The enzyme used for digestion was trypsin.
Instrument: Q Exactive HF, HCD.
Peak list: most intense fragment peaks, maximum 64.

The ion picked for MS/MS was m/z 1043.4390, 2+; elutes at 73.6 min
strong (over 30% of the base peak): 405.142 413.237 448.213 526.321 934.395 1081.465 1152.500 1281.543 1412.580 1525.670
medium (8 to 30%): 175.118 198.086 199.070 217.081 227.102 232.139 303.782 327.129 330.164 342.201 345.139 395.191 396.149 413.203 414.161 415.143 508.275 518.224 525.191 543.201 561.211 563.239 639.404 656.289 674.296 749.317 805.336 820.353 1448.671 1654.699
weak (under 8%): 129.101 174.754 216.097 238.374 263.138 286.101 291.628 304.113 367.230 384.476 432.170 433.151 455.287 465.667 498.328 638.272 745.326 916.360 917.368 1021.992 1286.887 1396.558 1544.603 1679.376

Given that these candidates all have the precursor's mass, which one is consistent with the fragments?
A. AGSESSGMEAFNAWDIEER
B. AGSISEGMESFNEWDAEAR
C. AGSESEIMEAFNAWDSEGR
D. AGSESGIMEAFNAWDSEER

Choice C, AGSESEIMEAFNAWDSEGR. Series b and y, matched ions: 5 for A, 2 for B, 17 for C and 5 for D.

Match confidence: firm, 99%
Assignments:
- y1, 175.12
- b3-H2O, 198.09
- SE-H2O internal, 199.07
- b3, 216.10
- SE internal, 217.08
- y2, 232.14
- SES-H2O internal, 286.10
- SES internal, 304.11
- b4-H2O, 327.13
- SEI internal, 330.16
- b4, 345.14
- b5-H2O, 414.16
- b5, 432.17
- y4, 448.21
- b6-H2O, 543.20
- b6, 561.21
- y5, 563.24
- b7-H2O, 656.29
- b7, 674.30
- y6, 749.32
- b8, 805.34
- y7, 820.35
- b9-H2O, 916.36
- y8-NH3, 917.37
- y9, 1081.47
- y11, 1281.54
- y12, 1412.58
- y13, 1525.67
- y14, 1654.70